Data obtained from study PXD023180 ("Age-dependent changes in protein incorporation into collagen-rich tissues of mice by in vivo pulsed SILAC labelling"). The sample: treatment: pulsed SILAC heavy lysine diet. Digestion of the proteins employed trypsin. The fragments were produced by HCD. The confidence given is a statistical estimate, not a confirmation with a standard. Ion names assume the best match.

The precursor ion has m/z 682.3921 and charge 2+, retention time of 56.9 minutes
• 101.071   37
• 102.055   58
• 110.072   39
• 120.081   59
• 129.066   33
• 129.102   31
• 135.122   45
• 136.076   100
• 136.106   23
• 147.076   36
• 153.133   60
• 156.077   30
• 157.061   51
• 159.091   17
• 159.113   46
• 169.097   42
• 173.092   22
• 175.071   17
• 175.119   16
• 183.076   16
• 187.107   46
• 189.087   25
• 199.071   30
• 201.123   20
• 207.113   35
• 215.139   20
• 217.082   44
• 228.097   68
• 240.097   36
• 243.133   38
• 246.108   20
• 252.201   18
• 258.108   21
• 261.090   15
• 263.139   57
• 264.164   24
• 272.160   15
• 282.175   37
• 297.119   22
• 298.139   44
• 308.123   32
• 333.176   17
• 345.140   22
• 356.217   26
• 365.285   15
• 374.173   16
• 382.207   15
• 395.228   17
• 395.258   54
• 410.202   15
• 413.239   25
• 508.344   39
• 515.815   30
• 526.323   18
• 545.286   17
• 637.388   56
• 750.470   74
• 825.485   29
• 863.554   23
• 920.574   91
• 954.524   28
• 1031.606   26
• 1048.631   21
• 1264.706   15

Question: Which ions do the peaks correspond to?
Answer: 153.133 (y1) | 282.175 (y2) | 395.258 (y3) | 508.344 (y4) | 637.388 (y5) | 750.470 (y6) | 863.554 (y7) | 920.574 (y8) | 1048.631 (y9) | 1264.706 (y11) | 187.107 (b2) | 135.122 (y1-H2O) | 136.106 (y1-NH3) | 264.164 (y2-H2O) | 1031.606 (y9-NH3) | 515.815 (y9-H2O++) | 169.097 (b2-H2O) | 298.139 (b3-H2O) | 159.113 (a2) | 345.140 (SEQ internal) | 356.217 (LIE internal) | 413.239 (GLIE internal) | 101.071 (imm Q) | 102.055 (imm E)

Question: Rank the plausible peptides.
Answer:
* VSEQGLIEILEK(+6.02) [99%]

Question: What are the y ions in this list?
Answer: y1, y2, y3, y4, y5, y6, y7, y8, y9 and y11.

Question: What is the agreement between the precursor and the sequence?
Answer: The error is -0.4 ppm, given a calculated m/z of 682.3924.

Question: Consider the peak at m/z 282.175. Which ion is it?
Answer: The signal at m/z 282.175 is annotated y2: the last 2 residues (EK), charge 1+.